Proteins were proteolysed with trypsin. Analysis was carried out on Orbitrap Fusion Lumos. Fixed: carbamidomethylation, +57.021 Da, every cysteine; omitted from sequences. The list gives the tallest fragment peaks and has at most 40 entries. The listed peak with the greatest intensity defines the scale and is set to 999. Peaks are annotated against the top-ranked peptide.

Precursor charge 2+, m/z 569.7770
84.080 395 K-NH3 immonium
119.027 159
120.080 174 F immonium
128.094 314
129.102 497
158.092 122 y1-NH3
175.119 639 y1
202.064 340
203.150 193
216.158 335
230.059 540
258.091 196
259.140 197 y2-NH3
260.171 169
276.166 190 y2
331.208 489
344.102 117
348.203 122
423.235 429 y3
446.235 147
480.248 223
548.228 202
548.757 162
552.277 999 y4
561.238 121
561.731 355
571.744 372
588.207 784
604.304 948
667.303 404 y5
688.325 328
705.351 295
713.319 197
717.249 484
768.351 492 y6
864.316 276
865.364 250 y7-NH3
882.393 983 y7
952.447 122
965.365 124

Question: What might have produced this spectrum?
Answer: KQNTDEFTR
Estimated probability: 0.99

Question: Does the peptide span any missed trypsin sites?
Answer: 1, located after K1.

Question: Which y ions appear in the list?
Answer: y1, y2, y3, y4, y5, y6 and y7.

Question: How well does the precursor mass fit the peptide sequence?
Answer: Referenced to the computed m/z of 569.7780, the error is -1.8 ppm.

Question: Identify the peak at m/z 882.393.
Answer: The ion observed at m/z 882.393 is y7. It represents the last 7 residues (NTDEFTR), charge 1+.